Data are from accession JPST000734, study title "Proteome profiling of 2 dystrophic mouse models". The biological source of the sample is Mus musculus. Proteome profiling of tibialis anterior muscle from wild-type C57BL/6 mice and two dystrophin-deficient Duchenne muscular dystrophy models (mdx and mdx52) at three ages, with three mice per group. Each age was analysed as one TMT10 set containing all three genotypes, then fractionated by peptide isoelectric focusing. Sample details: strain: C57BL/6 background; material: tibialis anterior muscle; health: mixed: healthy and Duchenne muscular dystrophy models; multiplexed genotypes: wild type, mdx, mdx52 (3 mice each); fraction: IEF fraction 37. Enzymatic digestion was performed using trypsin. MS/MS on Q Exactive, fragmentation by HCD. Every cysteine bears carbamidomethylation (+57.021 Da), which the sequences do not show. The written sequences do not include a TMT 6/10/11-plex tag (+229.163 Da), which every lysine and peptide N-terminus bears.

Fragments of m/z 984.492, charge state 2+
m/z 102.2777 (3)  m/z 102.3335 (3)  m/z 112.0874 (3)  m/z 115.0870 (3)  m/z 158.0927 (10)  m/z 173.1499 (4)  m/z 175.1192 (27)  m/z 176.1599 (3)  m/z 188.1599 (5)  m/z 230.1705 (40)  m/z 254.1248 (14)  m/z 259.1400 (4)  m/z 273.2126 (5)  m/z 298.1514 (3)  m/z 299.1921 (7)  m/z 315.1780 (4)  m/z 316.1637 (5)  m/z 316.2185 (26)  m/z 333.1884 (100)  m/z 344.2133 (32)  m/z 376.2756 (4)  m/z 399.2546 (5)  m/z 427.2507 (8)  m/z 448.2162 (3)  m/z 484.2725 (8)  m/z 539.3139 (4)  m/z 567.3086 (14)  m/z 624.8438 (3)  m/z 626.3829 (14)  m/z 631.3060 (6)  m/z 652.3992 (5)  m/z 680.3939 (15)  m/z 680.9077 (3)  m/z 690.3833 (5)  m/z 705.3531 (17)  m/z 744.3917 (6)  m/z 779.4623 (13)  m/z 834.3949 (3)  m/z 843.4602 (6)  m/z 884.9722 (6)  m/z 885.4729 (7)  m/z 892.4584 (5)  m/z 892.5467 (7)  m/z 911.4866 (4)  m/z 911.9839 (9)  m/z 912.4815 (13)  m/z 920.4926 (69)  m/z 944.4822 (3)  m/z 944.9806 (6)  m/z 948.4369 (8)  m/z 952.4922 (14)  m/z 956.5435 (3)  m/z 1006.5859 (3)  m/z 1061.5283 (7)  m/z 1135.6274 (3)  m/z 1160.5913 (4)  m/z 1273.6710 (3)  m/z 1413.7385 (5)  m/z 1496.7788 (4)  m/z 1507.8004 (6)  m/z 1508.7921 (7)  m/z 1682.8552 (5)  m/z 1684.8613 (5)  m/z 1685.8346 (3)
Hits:
1. NM[Oxidation]GM[Oxidation]IVINEGSLDGTR (confident)
Modified residues: oxidation on M2 and oxidation on M4
Molecular formula: C77[13C]4H139N22[15N]O29S2
Theoretical neutral mass: 1966.9655 Da
Cleavages seen: 10 of 15
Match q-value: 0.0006
Source protein: Phospholipid-transporting ATPase IA (Atp8a1, P70704)
Protein positions: 705-720
Species: Mus musculus
Residues the ladder does not order: M2-M4, G10-L12, G14-T15
Identified fragments:
m/z 175.1192: y_1
m/z 333.1884: y_3
m/z 448.2162: y_4
m/z 705.3531: y_7
m/z 834.3949: y_8
m/z 948.4369: y_9
m/z 1061.5283: y_10
m/z 1160.5913: y_11
m/z 1273.6710: y_12
m/z 344.2133: b_1
m/z 158.0927: y_1-NH3
m/z 259.1400: y_2-NH3
m/z 315.1780: y_3-H2O
m/z 316.1637: y_3-NH3
m/z 631.3060: y_6-NH3
m/z 1413.7385: y_14-CH4SO
m/z 427.2507: b_2-CH4SO
m/z 484.2725: b_3-CH4SO
m/z 744.3917: b_5-CH4SO
m/z 843.4602: b_6-CH4SO
m/z 956.5435: b_7-CH4SO
m/z 316.2185: a_1
m/z 952.4922: parent-CH4SO++
m/z 112.0874: imm. R-NH3
m/z 230.1705: tag ion